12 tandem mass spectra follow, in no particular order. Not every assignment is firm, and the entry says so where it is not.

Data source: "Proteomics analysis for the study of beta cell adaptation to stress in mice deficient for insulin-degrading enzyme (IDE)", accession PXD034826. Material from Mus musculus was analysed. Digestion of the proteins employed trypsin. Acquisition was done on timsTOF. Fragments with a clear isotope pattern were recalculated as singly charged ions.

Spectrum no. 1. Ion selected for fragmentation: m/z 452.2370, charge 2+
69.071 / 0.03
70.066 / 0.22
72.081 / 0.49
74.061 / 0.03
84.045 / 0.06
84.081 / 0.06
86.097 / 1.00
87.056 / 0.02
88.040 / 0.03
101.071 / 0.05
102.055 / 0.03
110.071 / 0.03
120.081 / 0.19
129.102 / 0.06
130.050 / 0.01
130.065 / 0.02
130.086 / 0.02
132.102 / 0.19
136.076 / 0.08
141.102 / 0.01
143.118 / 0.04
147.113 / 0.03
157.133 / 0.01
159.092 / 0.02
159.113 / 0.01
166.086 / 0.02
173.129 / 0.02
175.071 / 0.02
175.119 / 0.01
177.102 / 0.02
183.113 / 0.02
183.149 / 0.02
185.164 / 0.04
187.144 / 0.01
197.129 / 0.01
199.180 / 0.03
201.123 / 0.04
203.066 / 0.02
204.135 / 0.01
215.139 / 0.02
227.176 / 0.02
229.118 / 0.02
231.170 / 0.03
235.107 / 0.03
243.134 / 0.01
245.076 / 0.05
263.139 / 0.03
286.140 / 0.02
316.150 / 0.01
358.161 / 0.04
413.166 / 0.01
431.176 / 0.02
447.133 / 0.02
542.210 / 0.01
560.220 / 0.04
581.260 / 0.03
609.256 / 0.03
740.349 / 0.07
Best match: SDIDEIVL
How sure: leaning
Next best: -
Explained peaks: imm. L/I 86.097 | imm. V 72.081 | y1 132.102 | imm. E-H2O 84.045 | internal DE 245.076 | b5 560.220 | internal IDE 358.161 | internal DI-CO 201.123 | imm. E 102.055 | imm. D 88.040 | y2 231.170 | internal DI 229.118 | b4 431.176 | a2 175.071 | internal EI-CO 215.139 | b2 203.066 | b5-H2O 542.210 | b4-H2O 413.166 | b3 316.150 | internal EI 243.134

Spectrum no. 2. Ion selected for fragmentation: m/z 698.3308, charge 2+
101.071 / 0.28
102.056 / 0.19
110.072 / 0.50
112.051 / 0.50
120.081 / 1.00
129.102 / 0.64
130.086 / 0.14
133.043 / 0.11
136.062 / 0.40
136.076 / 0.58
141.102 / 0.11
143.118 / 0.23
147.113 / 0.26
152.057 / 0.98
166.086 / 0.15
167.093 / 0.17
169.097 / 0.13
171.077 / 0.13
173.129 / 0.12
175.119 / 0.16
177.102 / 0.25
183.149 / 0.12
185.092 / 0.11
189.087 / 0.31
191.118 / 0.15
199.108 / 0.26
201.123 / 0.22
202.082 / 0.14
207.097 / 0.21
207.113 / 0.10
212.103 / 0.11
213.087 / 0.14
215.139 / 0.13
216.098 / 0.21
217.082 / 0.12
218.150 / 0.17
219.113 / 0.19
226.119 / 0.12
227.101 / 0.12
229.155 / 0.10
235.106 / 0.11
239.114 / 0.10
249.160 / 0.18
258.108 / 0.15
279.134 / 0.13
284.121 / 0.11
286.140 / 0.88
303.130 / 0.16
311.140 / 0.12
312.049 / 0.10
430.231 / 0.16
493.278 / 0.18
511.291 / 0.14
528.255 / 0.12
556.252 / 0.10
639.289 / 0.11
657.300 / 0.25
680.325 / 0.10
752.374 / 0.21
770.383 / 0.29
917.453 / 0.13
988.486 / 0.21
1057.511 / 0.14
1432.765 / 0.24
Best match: FAAEHTIFASNTS
How sure: confident
Next best: -
Calculated monoisotopic mass: 1394.6466 Da; Precursor mass error: +0.3 ppm; Species: Mus musculus; Cleavage: one end was not made by the enzyme
Explained peaks: imm. F 120.081 | imm. H 110.072 | y2-H2O 189.087 | b7 770.383 | b6 657.300 | y2 207.097 | b9 988.486 | b7-H2O 752.374 | b2 219.113 | imm. E 102.056 | y3-H2O 303.130 | a2 191.118 | b10-H2O 1057.511 | b8 917.453 | a5 528.255 | b6-H2O 639.289 | b5 556.252

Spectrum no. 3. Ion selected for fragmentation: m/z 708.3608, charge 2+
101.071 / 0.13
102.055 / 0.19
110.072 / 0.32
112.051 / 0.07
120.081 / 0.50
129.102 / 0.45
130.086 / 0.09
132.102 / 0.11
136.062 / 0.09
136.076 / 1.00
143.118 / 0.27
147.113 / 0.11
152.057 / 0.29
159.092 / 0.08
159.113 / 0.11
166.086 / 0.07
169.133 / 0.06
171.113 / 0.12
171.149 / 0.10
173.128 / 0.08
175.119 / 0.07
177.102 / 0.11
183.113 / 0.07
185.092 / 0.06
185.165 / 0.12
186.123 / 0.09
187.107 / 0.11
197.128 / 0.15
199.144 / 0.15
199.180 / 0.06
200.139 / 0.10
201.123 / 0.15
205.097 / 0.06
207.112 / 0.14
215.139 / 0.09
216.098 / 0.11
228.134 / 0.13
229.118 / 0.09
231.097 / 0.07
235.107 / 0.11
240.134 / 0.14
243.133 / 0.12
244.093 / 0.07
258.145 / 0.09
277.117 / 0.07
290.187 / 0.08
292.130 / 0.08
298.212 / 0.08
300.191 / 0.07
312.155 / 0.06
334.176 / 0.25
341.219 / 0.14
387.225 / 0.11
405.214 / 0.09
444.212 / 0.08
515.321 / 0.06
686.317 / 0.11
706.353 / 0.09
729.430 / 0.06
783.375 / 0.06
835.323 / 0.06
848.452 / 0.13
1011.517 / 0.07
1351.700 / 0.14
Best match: GIYAYGFEKPSAI
How sure: leaning
Next best: -
Explained peaks: imm. Y 136.076 | imm. F 120.081 | a2 143.118 | b3 334.176 | imm. E 102.055 | y8 848.452 | b2 171.113 | y1 132.102 | y4 387.225 | b4 405.214 | internal AYG 292.130 | y9 1011.517 | y5 515.321

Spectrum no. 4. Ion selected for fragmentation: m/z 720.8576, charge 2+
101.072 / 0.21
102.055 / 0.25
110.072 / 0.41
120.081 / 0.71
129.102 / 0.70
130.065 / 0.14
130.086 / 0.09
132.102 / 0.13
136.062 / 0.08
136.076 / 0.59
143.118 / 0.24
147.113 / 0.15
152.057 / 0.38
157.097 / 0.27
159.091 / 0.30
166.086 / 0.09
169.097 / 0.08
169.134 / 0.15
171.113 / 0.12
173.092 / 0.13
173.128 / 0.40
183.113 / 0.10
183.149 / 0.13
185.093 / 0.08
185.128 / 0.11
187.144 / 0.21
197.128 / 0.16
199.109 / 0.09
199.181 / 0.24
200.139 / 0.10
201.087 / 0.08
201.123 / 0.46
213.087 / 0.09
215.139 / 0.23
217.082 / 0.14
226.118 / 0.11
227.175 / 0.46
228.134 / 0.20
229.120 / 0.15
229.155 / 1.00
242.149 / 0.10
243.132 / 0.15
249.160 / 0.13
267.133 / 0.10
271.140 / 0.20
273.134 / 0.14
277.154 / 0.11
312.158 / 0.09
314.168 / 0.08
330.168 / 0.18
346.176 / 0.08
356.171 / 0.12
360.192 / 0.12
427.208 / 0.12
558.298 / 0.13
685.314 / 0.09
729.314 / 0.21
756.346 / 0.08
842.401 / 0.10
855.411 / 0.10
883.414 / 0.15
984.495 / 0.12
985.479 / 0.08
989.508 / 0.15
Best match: GVNWAAFHPTMPL
How sure: confident
Next best: -
Calculated monoisotopic mass: 1439.7020 Da; Precursor mass error: -0.9 ppm; Species: Mus musculus; Cleavage: one end was not made by the enzyme
Explained peaks: y2 229.155 | imm. F 120.081 | a2 129.102 | imm. H 110.072 | imm. W 159.091 | b2 157.097 | b3 271.140 | b8 883.414 | y5 558.298 | y1 132.102 | internal AAFH 427.208 | y9 984.495 | y3 360.192 | internal AFH 356.171

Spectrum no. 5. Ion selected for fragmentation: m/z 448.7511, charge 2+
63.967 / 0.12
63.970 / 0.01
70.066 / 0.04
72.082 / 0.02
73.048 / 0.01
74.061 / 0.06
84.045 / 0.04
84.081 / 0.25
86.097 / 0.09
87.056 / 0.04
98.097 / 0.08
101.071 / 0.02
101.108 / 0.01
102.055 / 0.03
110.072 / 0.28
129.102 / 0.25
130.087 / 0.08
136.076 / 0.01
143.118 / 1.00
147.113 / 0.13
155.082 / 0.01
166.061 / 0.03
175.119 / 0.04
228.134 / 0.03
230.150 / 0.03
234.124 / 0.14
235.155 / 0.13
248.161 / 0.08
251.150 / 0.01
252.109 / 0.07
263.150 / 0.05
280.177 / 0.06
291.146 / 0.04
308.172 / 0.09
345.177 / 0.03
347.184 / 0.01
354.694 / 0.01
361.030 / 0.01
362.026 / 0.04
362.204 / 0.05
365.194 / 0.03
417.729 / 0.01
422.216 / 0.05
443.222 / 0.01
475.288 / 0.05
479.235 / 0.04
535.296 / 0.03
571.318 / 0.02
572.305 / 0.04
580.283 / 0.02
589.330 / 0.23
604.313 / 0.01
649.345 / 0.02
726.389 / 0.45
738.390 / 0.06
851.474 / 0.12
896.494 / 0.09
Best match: [+57.0215]-LHNLNTK
How sure: leaning
Next best: -
Explained peaks: a1 143.118 | y6 726.389 | imm. H 110.072 | y1-H2O 129.102 | imm. K-NH3 84.081 | y5 589.330 | y1 147.113 | precursor 896.494 | b2 308.172 | imm. L/I 86.097 | y1-NH3 130.087 | y2 248.161 | internal HN 252.109 | imm. T 74.061 | a2 280.177 | y4 475.288 | y3 362.204 | b3 422.216 | imm. N 87.056 | y5-NH3 572.305 | internal HNLN 479.235 | b4 535.296 | y2-H2O 230.150 | internal NL 228.134 | internal HNL 365.194 | y3-NH3 345.177 | b5 649.345 | y5-H2O 571.318 | imm. K 101.108 | y6-H2O^2 354.694 | internal NLNT 443.222

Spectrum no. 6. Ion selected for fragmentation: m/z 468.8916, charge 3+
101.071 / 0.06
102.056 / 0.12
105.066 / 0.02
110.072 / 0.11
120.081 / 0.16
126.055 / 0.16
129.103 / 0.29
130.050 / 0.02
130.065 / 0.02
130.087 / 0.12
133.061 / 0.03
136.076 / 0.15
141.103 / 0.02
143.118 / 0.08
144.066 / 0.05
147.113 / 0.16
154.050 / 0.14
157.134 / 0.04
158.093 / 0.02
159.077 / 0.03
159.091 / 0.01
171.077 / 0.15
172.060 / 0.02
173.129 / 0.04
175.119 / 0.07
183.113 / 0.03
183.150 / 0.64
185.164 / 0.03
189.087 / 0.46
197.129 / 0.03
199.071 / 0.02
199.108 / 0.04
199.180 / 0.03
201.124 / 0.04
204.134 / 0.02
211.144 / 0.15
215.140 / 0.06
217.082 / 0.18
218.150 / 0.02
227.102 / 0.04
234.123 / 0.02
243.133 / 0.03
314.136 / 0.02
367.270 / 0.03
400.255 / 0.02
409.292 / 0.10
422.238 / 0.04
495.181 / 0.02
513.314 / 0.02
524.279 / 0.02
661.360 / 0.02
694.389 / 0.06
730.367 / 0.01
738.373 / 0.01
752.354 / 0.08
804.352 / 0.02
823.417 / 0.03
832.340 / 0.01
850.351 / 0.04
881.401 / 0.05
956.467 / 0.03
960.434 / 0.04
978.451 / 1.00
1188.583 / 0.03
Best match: SEPIPESNEGPVK with a sodium ion in place of a proton (+21.982 Da) (unlocalised)
How sure: fairly confident
Next best: -
Species: Mus musculus
Explained peaks: y9 978.451 | a2 189.087 | y1-H2O 129.103 | b2 217.082 | y1 147.113 | imm. E 102.056 | y1-NH3 130.087 | y8 881.401 | y9-H2O 960.434 | y11 1188.583 | b3 314.136 | y4 400.255 | b5 524.279 | b2-H2O 199.071 | y7 730.367

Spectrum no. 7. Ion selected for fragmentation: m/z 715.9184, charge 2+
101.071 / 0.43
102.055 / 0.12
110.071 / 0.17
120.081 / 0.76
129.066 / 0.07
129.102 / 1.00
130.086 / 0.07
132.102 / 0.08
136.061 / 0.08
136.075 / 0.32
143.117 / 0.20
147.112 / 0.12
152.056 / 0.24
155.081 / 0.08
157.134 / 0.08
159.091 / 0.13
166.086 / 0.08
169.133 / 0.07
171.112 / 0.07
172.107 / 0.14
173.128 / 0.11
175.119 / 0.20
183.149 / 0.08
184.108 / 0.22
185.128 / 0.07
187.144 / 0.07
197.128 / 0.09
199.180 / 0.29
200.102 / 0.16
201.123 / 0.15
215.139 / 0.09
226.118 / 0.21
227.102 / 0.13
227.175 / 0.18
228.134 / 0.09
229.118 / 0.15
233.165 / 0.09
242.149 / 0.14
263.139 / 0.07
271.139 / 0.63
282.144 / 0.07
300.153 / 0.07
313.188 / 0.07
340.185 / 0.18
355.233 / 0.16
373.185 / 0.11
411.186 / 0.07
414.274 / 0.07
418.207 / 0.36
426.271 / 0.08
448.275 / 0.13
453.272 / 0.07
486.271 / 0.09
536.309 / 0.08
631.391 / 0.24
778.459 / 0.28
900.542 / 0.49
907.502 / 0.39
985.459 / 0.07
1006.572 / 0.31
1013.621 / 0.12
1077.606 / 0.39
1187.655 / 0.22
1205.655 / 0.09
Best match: [+57.0215]-VNFLPEIITLSK
How sure: tentative
Next best: -
Explained peaks: a1 129.102 | imm. F 120.081 | b2 271.139 | y8 900.542 | b3 418.207 | internal LPE 340.185 | y4 448.275 | imm. E 102.055 | y9 1013.621 | y1 147.112 | y1-NH3 130.086 | internal LPEI 453.272

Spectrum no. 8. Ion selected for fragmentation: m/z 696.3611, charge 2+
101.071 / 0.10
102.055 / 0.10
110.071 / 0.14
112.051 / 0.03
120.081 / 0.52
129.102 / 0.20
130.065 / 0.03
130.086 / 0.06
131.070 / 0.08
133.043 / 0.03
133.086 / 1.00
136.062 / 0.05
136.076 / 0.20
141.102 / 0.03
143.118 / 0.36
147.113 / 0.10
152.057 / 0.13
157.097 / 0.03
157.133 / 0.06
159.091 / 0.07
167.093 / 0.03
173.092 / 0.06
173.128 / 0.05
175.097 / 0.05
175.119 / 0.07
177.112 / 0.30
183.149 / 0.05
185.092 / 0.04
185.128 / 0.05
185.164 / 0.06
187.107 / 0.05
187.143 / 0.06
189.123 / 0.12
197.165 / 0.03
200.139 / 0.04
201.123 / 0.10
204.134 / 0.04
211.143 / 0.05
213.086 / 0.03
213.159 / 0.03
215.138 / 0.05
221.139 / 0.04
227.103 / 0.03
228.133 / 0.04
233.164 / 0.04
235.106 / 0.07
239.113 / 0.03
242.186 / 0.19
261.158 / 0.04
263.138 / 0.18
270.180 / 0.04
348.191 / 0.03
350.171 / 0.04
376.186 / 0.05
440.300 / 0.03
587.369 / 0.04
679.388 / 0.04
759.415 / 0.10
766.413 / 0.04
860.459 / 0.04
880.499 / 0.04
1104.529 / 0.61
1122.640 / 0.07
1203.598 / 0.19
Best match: RLGIFGDTEDVLG
How sure: confident
Next best: -
Calculated monoisotopic mass: 1390.7092 Da; Precursor mass error: -1.1 ppm; Species: Mus musculus; Cleavage: one end was not made by the enzyme
Explained peaks: b10 1104.529 | imm. F 120.081 | b11 1203.598 | y2 189.123 | b7 759.415 | imm. E 102.055 | y3-H2O 270.180 | b5 587.369 | b8 860.459 | b4 440.300

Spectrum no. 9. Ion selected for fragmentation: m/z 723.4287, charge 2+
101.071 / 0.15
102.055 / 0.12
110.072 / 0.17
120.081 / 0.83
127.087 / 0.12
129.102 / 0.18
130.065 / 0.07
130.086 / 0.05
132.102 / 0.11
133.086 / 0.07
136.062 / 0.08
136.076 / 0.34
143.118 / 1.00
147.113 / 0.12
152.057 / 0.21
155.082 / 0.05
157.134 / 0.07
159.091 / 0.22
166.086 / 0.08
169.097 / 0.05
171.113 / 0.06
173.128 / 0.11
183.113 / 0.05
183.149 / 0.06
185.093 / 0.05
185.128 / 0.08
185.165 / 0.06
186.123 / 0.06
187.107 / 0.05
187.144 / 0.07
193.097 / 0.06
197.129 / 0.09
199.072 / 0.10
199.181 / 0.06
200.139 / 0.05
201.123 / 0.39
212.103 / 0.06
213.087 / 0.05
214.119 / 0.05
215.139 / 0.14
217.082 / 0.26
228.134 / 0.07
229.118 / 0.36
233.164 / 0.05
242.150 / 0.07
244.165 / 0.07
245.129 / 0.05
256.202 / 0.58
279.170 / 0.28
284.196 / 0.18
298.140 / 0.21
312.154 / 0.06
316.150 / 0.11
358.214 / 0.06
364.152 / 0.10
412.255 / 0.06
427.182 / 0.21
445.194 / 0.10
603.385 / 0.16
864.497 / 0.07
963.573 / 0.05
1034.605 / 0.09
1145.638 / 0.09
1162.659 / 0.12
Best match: [+57.0215]-ILQAVNFPFLVK
How sure: leaning
Next best: -
Explained peaks: a1 143.118 | imm. F 120.081 | a2 256.202 | b2 284.196 | y1-H2O 129.102 | y5 603.385 | imm. Q 101.071 | y1 147.113 | y10 1162.659 | y9 1034.605 | y10-NH3 1145.638 | y7 864.497 | b1 171.113 | b3 412.255 | internal PFL 358.214 | y8 963.573 | y1-NH3 130.086

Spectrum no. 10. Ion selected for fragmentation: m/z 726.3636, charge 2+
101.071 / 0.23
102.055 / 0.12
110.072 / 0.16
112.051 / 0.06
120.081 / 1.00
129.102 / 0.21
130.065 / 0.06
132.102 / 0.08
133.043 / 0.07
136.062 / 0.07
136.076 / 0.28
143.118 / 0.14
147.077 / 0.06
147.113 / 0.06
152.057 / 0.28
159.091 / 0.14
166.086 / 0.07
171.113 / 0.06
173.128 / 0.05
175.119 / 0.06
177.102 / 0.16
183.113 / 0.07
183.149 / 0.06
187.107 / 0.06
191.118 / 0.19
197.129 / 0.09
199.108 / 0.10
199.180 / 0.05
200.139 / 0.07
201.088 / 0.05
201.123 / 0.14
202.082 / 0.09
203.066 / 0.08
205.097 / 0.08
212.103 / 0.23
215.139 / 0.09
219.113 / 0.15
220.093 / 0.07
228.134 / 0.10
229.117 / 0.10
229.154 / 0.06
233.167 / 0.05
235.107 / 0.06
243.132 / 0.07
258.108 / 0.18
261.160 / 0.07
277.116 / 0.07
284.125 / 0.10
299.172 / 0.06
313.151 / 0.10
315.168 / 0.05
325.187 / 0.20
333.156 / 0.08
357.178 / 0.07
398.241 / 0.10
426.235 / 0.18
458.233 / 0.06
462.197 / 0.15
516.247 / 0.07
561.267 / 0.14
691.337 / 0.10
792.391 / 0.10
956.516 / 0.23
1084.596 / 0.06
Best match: GFQEVVTPNIFNS
How sure: fairly confident
Next best: -
Calculated monoisotopic mass: 1450.7092 Da; Precursor mass error: +2.3 ppm; Species: Mus musculus; Cleavage: one end was not made by the enzyme
Explained peaks: imm. F 120.081 | imm. Q 101.071 | internal PNI 325.187 | internal TPNI 426.235 | a2 177.102 | b4 462.197 | b5 561.267 | imm. E 102.055 | y6 691.337 | y7 792.391 | internal TPN 313.151 | y2-H2O 202.082 | b2 205.097 | b3 333.156 | y2-NH3 203.066 | y2 220.093 | internal QEV 357.178

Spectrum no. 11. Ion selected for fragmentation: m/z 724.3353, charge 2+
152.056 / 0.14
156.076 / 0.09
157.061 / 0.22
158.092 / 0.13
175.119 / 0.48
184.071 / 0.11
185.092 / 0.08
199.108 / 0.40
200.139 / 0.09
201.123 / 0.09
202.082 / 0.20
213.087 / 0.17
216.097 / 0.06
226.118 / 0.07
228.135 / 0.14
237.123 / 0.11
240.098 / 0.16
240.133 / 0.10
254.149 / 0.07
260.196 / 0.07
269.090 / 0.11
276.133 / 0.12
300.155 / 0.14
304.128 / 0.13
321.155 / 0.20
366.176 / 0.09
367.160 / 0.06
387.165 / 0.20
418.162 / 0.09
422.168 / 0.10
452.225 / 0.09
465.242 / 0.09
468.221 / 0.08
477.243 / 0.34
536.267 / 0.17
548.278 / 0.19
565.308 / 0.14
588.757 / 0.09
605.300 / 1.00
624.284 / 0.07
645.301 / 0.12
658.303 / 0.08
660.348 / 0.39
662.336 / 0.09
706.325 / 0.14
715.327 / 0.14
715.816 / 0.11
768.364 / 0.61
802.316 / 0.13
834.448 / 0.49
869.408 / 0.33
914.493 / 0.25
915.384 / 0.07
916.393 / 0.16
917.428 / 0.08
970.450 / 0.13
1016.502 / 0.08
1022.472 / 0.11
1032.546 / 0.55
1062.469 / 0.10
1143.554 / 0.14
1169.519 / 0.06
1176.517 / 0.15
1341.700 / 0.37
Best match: GTINFLH[+57.0215]ADC[+57.0215]DK
How sure: doubtful
Next best: GTINFLHAD[+57.0215]C[+57.0215]DK (doubtful)
Same sequence; the site is what is uncertain.
Explained peaks, taking the likeliest candidate: y9 1176.517 | precursor-H2O^2 715.327 | y6 802.316 | y10^2 645.301 | precursor-NH3^2 715.816 | y8 1062.469 | y3 422.168 | y9^2 588.757 | y7 915.384 | b3-H2O 254.149 | b10-NH3 1169.519

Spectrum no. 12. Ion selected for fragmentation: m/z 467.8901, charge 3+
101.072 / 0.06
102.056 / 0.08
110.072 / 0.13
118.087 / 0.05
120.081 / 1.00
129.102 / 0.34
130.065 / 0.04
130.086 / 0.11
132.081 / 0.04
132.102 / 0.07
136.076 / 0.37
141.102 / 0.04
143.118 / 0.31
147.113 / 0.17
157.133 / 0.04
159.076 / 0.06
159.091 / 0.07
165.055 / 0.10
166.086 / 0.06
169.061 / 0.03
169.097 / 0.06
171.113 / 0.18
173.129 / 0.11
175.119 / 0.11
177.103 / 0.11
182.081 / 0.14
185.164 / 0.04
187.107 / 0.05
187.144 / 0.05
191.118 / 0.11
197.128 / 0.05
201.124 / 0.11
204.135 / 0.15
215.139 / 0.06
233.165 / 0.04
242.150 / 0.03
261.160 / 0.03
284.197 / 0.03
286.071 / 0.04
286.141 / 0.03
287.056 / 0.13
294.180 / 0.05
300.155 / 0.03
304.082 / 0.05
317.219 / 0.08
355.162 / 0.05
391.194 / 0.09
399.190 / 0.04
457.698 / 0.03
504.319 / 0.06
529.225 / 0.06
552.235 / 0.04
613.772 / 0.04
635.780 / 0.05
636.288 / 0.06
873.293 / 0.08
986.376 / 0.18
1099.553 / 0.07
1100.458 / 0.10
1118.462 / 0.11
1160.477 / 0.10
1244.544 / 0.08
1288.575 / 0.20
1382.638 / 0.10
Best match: LGIFGDTEDVLGK + a calcium ion in place of two protons (+37.947 Da) (site open)
How sure: fairly confident
Next best: -
Species: Mus musculus
Explained peaks: imm. F 120.081 | y1-H2O 129.102 | a2 143.118 | y12 1288.575 | b2 171.113 | b9 986.376 | y1 147.113 | y2 204.135 | y1-NH3 130.086 | y10 1118.462 | y10-H2O 1100.458 | y3 317.219 | y12-H2O^2 iso1 636.288 | y12-H2O^2 635.780 | y2-NH3 187.107 | internal IF-CO 233.165 | y8^2 457.698 | b3 284.197 | internal IF 261.160